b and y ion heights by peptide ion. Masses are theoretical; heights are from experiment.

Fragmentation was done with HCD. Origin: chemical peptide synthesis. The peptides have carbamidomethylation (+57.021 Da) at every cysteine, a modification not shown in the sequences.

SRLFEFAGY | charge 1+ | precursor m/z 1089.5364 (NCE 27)
244.140; 18 b2
310.140; 8 y3
357.224; 13 b3
457.208; 11 y4
504.293; 11 b4
586.251; 9 y5
633.336; 100 b5
733.319; 7 y6
780.404; 17 b6
846.403; 6 y7
851.441; 29 b7
908.462; 54 b8

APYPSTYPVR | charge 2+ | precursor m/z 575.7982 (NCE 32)
169.097; 31 b2
175.119; 3 y1
332.160; 10 b3
371.240; 5 y3
410.222; 27 y7²⁺
491.753; 7 y8²⁺
534.303; 5 y4
540.280; 3 y9²⁺
635.351; 7 y5
722.383; 16 y6
819.436; 100 y7
982.499; 24 y8
1079.552; 1 y9

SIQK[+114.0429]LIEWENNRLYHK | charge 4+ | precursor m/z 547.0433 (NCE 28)
147.113; 9 y1
201.123; 19 b2
284.172; 5 y2
329.182; 3 b3
342.706; 4 b5²⁺
420.548; 2 y9³⁺
472.757; 5 y7²⁺
537.278; 12 y8²⁺
571.320; 6 b4
619.664; 12 y13³⁺
621.330; 8 b9²⁺
630.318; 51 y9²⁺
662.350; 27 y14³⁺
678.351; 6 b10²⁺
684.404; 35 b5
694.839; 100 y10²⁺
735.373; 3 b11²⁺
751.381; 38 y11²⁺
797.488; 3 b6
807.923; 13 y12²⁺
928.992; 4 y13²⁺

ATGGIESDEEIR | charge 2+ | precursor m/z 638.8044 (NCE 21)
173.092; 22 b2
175.119; 9 y1
230.114; 1 b3
287.135; 17 b4
288.203; 8 y2
400.219; 44 b5
417.246; 5 y3
439.199; 2 y7²⁺
495.741; 4 y8²⁺
524.251; 2 y9²⁺
529.262; 18 b6
546.288; 7 y4
552.762; 48 y10²⁺
603.286; 26 y11²⁺
616.294; 5 b7
661.315; 15 y5
731.321; 3 b8
748.347; 49 y6
860.363; 3 b9
877.390; 100 y7
989.406; 4 b10
990.474; 11 y8
1047.495; 10 y9
1102.490; 3 b11
1104.517; 37 y10

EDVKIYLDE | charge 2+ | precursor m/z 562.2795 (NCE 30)
148.060; 79 y1
245.077; 45 b2
263.087; 100 y2
344.145; 4 b3
376.171; 8 y3
431.239; 10 b7²⁺
472.240; 5 b4
539.235; 5 y4
585.324; 17 b5
780.414; 16 y6
861.472; 10 b7
879.482; 10 y7
976.499; 12 b8

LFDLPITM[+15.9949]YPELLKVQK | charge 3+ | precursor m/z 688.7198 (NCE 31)
147.113; 3 y1
261.160; 23 b2
275.171; 7 y2
374.240; 10 y3
376.187; 86 b3
477.803; 6 y8²⁺
489.271; 3 b4
502.335; 9 y4
559.334; 3 y9²⁺
586.324; 2 b5
615.419; 5 y5
632.852; 2 y10²⁺
683.376; 21 y11²⁺
728.503; 4 y6
739.918; 5 y12²⁺
788.444; 100 y13²⁺
844.986; 10 y14²⁺
857.545; 3 y7
902.500; 12 y15²⁺
954.598; 37 y8
976.034; 4 y16²⁺
1117.662; 12 y9
1264.697; 5 y10
1365.745; 8 y11
1478.829; 1 y12

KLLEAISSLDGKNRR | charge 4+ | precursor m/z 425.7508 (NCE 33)
175.119; 38 y1
242.186; 3 b2
287.183; 1 y4²⁺
315.693; 85 y5²⁺
344.856; 1 y9³⁺
355.270; 5 b3
373.207; 66 y6²⁺
419.247; 2 b12³⁺
429.749; 25 y7²⁺
473.265; 31 y8²⁺
484.313; 7 b4
509.295; 3 b14³⁺
516.781; 100 y9²⁺
555.350; 41 b5
564.319; 2 b11²⁺
573.323; 8 y10²⁺
608.841; 3 y11²⁺
668.434; 6 b6
673.363; 1 y12²⁺

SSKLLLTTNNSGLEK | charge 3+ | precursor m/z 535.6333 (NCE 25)
147.113; 17 y1
175.071; 7 b2
265.171; 2 b5²⁺
267.150; 1 y5²⁺
276.155; 10 y2
303.166; 5 b3
321.713; 8 b6²⁺
324.172; 2 y6²⁺
372.237; 19 b7²⁺
381.193; 8 y7²⁺
389.239; 3 y3
416.250; 15 b4
422.761; 2 b8²⁺
431.717; 35 y8²⁺
446.261; 24 y4
482.241; 22 y9²⁺
529.334; 72 b5
533.293; 45 y5
536.803; 6 b10²⁺
538.783; 5 y10²⁺
580.320; 4 b11²⁺
608.830; 1 b12²⁺
642.419; 76 b6
647.336; 66 y6
715.914; 9 y13²⁺
743.466; 24 b7
759.430; 2 y14²⁺
761.379; 100 y7
844.514; 6 b8
862.427; 64 y8
958.557; 3 b9
963.474; 23 y9

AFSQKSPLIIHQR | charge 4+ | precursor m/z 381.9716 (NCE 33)
175.119; 31 y1
219.113; 11 b2
220.622; 28 y3²⁺
277.164; 14 y4²⁺
292.852; 5 y7³⁺
303.178; 33 y2
306.145; 1 b3
333.706; 8 y5²⁺
390.248; 7 y6²⁺
436.258; 4 y11³⁺
438.774; 25 y7²⁺
440.236; 100 y3
482.290; 10 y8²⁺
546.338; 4 y9²⁺
553.320; 100 y4
666.405; 58 y5
779.489; 18 y6
876.541; 22 y7
963.573; 10 y8